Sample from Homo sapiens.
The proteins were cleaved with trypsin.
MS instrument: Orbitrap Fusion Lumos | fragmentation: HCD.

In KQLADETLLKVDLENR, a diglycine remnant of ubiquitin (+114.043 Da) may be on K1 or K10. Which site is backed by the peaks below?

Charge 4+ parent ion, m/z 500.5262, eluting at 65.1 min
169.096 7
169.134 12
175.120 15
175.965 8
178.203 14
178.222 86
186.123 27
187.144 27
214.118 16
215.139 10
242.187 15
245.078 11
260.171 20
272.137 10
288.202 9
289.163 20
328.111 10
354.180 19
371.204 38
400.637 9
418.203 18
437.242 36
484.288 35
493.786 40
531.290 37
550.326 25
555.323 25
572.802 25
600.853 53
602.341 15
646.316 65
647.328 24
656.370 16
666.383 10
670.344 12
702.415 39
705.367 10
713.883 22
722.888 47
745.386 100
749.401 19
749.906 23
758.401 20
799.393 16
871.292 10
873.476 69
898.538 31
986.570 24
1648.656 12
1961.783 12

Looking at y10²⁺ at 600.853, y12²⁺ at 722.888 and y7 at 873.476, the match is with K1, not with K10. Modified at K1: K[+114.0429]QLADETLLKVDLENR.

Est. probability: 99%
Ion assignments: y6 = 745.39, y7 = 873.48, y5 = 646.32, y10²⁺ = 600.85, y12²⁺ = 722.89, y8²⁺ = 493.79, b2 = 371.20, y4 = 531.29, y7²⁺ = 437.24, b3 = 484.29, internal TL-CO = 187.14, y9²⁺ = 550.33, b4 = 555.32, y8 = 986.57, y13-H2O²⁺ M+1 = 749.91, y12-H2O²⁺ = 713.88, y2 = 289.16, y13²⁺ = 758.40, y13-H2O²⁺ = 749.40, b2-NH3 = 354.18, y3 = 418.20, y11-H2O²⁺ = 656.37, b6 = 799.39, y1 = 175.12, internal LK = 242.19, b5 = 670.34, internal DE = 245.08, internal TL = 215.14, y2-NH3 = 272.14